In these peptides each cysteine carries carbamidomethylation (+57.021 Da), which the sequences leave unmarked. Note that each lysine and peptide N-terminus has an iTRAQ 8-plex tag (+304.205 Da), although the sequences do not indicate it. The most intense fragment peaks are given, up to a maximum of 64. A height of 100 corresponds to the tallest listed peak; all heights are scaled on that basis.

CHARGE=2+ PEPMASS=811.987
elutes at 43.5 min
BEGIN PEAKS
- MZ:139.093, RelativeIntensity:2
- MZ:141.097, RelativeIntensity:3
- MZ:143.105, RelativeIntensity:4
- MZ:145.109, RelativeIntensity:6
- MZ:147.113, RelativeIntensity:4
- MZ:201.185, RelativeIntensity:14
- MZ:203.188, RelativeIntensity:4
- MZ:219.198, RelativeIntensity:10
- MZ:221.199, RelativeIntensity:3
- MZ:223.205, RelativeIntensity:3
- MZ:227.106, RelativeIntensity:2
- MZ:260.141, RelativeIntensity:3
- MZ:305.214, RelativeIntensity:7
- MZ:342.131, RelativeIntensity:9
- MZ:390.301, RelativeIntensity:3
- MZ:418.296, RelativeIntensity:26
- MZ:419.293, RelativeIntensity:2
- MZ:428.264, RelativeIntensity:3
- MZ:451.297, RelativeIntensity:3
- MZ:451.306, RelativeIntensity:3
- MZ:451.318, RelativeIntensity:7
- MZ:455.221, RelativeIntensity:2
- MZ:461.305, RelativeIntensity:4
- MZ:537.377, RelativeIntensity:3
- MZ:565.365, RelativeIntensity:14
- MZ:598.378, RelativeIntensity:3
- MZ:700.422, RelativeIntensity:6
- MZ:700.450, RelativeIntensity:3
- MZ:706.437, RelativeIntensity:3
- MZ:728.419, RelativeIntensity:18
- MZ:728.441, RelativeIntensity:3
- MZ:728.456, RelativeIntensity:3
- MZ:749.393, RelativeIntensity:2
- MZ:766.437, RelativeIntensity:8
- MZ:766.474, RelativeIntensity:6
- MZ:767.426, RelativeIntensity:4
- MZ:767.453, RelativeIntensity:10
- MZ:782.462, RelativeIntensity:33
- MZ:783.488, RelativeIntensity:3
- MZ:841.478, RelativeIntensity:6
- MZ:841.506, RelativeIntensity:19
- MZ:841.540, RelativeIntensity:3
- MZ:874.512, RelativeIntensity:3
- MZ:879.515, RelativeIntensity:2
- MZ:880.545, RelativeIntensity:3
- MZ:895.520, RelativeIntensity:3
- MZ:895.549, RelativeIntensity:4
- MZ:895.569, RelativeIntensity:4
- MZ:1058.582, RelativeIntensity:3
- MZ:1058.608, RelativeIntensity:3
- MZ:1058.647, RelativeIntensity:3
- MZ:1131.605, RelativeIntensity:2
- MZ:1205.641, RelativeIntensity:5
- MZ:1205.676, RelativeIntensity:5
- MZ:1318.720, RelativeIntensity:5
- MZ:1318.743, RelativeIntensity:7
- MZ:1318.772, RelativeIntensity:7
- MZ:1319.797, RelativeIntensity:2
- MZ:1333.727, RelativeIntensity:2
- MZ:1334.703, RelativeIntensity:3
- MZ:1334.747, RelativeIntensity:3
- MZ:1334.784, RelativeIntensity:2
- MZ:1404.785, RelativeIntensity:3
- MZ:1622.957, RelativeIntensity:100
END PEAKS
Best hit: LFYIPSFK (confidence 99%)
Formula: C67[13C]14H123N15[15N]2O17
Calculated mass: 1621.9693 Da
Share of listed intensity explained: 54%
Bonds covered: 6 of 7
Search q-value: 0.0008
Observed mass: 1621.959 Da
Stretches of unproven order: P5-S6
Fragment annotation: a1 (390.301), b1 (418.296), y1 (451.318), a2 (537.377), b2 (565.365), y2 (598.378), a3 (700.422), b3 (728.419), y4 (782.462), b4 (841.506), y5 (895.549), y6 (1058.608), y7 (1205.676), precursor (1622.957)

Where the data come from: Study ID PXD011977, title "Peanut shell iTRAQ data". The sample was sourced from Arachis hypogaea. Recorded for this sample: run type: fraction series; material: shell; extract: high-pH reversed-phase peptide fraction; itraq channels: mixed treatment conditions. Protein digestion was performed with trypsin. MS used: TripleTOF 5600.